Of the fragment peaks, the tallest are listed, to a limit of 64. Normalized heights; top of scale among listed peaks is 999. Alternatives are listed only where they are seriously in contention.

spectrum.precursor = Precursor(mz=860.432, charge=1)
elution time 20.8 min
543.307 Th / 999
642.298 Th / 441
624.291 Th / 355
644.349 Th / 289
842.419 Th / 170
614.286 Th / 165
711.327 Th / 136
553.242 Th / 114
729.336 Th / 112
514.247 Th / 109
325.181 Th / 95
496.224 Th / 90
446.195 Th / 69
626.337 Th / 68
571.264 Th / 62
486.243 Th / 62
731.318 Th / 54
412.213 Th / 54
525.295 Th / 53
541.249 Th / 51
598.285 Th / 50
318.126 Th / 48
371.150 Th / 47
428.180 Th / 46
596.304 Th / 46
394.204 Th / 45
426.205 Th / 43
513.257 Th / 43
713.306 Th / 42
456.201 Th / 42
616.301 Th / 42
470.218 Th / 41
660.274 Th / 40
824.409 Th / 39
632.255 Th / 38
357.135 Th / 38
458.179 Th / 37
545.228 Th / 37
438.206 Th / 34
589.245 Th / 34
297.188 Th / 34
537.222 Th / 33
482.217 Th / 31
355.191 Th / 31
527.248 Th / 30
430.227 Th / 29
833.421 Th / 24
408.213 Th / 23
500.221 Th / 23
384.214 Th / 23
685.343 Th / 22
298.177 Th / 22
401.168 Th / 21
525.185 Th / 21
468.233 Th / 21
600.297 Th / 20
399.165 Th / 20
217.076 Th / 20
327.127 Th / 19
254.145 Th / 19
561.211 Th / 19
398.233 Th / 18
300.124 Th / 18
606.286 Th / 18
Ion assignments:
mz,ion
217.076,b2
254.145,PVG internal
298.177,TPV internal
318.126,b3
325.181,PVGA internal
355.191,TPVG internal
412.213,PVGAS internal
486.243,a5
496.224,b5-H2O
514.247,b5
525.295,y6-H2O
543.307,y6
553.242,b6-H2O
571.264,b6
624.291,b7-H2O
626.337,y7-H2O
642.298,b7
644.349,y7
711.327,b8-H2O
729.336,b8
842.419,p-H2O
First choice: SETPVGASI - very strong
Formula: C36H61N9O15; Calculated monoisotopic mass: 859.4287 Da; Explained intensity: 68%; Bond coverage: 6 of 8; Organism: Homo sapiens; Neutral mass: 859.425 Da; Stretches of unproven order: S1-E2, P4-V5

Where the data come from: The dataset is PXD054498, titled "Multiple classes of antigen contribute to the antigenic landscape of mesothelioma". This one is from Homo sapiens. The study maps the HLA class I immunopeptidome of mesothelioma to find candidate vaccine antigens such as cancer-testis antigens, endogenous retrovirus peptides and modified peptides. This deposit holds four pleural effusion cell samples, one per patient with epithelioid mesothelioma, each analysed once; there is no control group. Sample conditions: material: pleural effusion cells; clinical group: epithelioid malignant pleural mesothelioma; extract: HLA class I peptides (W6/32 immunoprecipitation). The analysis was done without digesting the sample with a protease. MS used: Bruker Daltonics timsTOF series.